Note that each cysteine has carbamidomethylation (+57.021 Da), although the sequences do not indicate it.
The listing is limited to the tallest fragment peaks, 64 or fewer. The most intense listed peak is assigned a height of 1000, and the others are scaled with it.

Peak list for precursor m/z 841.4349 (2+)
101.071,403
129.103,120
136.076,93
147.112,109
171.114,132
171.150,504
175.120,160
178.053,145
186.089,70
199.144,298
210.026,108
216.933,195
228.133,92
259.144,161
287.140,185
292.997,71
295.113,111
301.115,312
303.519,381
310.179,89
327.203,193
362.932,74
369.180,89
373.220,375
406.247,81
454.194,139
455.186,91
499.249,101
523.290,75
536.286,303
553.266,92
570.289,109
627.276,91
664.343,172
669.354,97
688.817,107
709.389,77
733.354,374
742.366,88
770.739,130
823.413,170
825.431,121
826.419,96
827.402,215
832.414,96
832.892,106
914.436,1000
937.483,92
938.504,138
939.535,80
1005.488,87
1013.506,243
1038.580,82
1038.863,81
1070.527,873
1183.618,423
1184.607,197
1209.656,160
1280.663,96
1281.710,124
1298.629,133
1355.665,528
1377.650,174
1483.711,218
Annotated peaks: immonium Q 101.071, immonium Y 136.076, LG internal 171.114, a_2 171.150, y_1 175.120, QG internal 186.089, b_2 199.144, VQ internal 228.133, y_2-17 259.144, QGD internal 301.115, b_3-17 310.179, b_3 327.203, y_3 373.220, b_5 499.249, y_4 536.286, y_5 664.343, b_7 669.354, y_13-18^2+ 733.354, y_13^2+ 742.366, y_6 827.402, p-18^2+ 832.414, y_7 914.436, y_8 1013.506, y_9 1070.527, y_10 1183.618, y_11 1298.629, y_12 1355.665, y_13 1483.711
Candidates, best first: {"VVQGDLGVSYQYPTR": "high, 99%"}
Mods: none | Mass error: +4.8 ppm | Bond coverage: 12 of 14 | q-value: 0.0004 | Observed mass: 1680.855 Da

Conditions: Material from Cohnella sp. was analysed. Culture supernatants in LDS buffer, short NuPAGE run, in-gel trypsin digestion; nanoLC C18 110 min gradient on Q Exactive HF-X, positive DDA HCD; MaxQuant LFQ. Conditions of this sample: strain: 56 VKM B-36720; genome: JAZDQE000000000; material: culture supernatant (secretome); extract: in-gel tryptic digest. The proteins had been digested by trypsin. Which fragmentation method? HCD.